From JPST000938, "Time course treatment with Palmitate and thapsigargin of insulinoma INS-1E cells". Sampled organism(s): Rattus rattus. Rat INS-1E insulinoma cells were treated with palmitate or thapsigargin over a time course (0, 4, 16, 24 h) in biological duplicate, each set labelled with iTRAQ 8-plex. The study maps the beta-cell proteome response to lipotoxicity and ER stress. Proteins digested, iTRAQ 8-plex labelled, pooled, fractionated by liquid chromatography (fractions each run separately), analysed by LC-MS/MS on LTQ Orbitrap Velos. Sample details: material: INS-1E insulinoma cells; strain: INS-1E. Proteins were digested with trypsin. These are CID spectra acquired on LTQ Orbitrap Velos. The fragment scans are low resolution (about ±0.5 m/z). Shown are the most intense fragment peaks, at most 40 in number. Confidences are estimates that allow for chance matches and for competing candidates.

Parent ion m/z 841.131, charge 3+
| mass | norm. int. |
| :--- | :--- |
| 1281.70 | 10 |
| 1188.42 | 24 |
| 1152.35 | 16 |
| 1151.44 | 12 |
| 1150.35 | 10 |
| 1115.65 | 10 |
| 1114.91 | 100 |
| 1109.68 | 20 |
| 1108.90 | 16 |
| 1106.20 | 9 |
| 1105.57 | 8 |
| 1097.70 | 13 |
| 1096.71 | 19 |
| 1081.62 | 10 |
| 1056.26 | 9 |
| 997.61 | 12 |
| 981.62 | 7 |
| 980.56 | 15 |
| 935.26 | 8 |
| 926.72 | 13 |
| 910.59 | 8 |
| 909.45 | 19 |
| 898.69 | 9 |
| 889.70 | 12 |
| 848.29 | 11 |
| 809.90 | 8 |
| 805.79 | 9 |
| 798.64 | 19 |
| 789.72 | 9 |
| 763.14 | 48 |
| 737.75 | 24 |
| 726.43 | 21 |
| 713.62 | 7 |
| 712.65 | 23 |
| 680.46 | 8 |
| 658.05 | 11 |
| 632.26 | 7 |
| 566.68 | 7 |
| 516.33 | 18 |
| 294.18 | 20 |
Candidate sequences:
- [iTRAQ8plex]-NLDYVATSINEAVTK[iTRAQ8plex]FQ - 99%
PTMs: an iTRAQ 8-plex tag on the N-terminus and an iTRAQ 8-plex tag on K15
Molecular formula: C99[13C]14H181N27[15N]2O35
Theoretical neutral mass: 2520.3685 Da
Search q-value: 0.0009
Source protein: Aspartate aminotransferase, cytoplasmic (Got1, P13221)
Position in protein: 397-413
Neutral mass: 2520.371 Da
Marked peaks:
1114.91 b(15)++
763.14 b(11)++
1188.42 b(16)++
726.43 y(3)+
1109.68 y(7)-NH3+
294.18 y(2)+
909.45 b(5)+
798.64 b(12)++ or y(12)-NH3++
980.56 b(6)+
926.72 y(5)+
997.61 y(6)+
889.70 b(14)-H2O++
1281.70 b(9)+
1081.62 b(7)+
898.69 b(14)++
910.59 b(5)+ isotope
981.62 b(6)+ isotope
632.26 b(9)-H2O++